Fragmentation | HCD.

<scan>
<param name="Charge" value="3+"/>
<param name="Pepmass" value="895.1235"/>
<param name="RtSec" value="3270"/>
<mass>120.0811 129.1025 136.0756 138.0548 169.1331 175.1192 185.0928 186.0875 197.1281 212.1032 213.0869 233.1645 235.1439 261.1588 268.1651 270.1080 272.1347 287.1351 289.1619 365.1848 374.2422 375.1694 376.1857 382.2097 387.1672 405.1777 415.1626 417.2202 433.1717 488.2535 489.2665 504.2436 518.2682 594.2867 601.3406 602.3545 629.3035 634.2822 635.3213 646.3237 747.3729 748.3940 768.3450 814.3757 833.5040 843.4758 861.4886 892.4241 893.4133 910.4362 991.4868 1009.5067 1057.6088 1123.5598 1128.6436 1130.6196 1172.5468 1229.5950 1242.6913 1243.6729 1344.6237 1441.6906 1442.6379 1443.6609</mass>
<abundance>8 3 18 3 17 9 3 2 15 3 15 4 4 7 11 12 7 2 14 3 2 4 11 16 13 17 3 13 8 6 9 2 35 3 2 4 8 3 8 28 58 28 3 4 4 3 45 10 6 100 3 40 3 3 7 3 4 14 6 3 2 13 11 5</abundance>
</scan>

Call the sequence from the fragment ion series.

A neutral mass of 2682.349 Da follows from the precursor at m/z 895.1235 with charge 3+.

Take water plus a proton (19.018) as the start and read the y series from the C-terminus:
y1 175.1192: +156.1014 = R
y2 289.1619: +114.0427 = N
y3 417.2202: +128.0583 = Q
y4 518.2682: +101.0480 = T
y5 646.3237: +128.0555 = Q
y6 747.3729: +101.0492 = T
y7 910.4362: +163.0633 = Y
y8 1009.5067: +99.0705 = V
y10 1229.5950: +220.0883 = a gap, perhaps G + Y
y11 1344.6237: +115.0287 = D
From the last y ion up to MH+: 1338.73 = residues left unassigned

From a start of one proton (1.007), the b ions read from the N-terminal end:
b 375.1694: +374.1621 = residues left unassigned
b 488.2535: +113.0841 = L/I
b 635.3213: +147.0678 = F
b 861.4886: +226.1673 = perhaps L/I + L/I
b 1057.6088: +196.1202 = a gap, perhaps P + V
b 1128.6436: +71.0348 = A
b 1242.6913: +114.0477 = N

Joining the ladders at b 1242.6913 and y 1344.6237: 97.05 = P

Partial sequence: [374.1621]LF[226.1673][196.1202]ANPD[220.0883]VYTQTQNR. Read L as L or I.

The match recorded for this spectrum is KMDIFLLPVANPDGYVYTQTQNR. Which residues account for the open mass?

KMD accounts for the 374.1621 gap (calc. 374.162).
LL accounts for the 226.1673 gap (calc. 226.168).
PV accounts for the 196.1202 gap (calc. 196.121).
GY accounts for the 220.0883 gap (calc. 220.085).
Whole peptide: calculated 2682.348 Da, measured 2682.349.

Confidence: almost certain, 99%
Peak labels: immonium F = 120.08, immonium Y = 136.08, internal PV-CO = 169.13, y1+ = 175.12, internal PD-CO = 185.09, internal AN = 186.09, internal PV = 197.13, internal NP = 212.10, internal PD = 213.09, internal IF-CO = 233.16, internal IF = 261.16, internal PVA = 268.17, internal PDG = 270.11, y2-NH3+ = 272.13, y2+ = 289.16, y6-H2O++ = 365.18, internal IFL = 374.24, b3+ = 375.17, internal DIF = 376.19, internal PVAN = 382.21, y3+ = 417.22, internal PDGY = 433.17, b4+ = 488.25, y4+ = 518.27, internal PVANPD = 594.29, y5-NH3+ = 629.30, b5+ = 635.32, y5+ = 646.32, y6+ = 747.37, b7-H2O+ = 843.48, b7+ = 861.49, y7-H2O+ = 892.42, y7-NH3+ = 893.41, y7+ = 910.44, y8-H2O+ = 991.49, y8+ = 1009.51, b9+ = 1057.61, b10+ = 1128.64, y10+ = 1229.60, b11+ = 1242.69, y11+ = 1344.62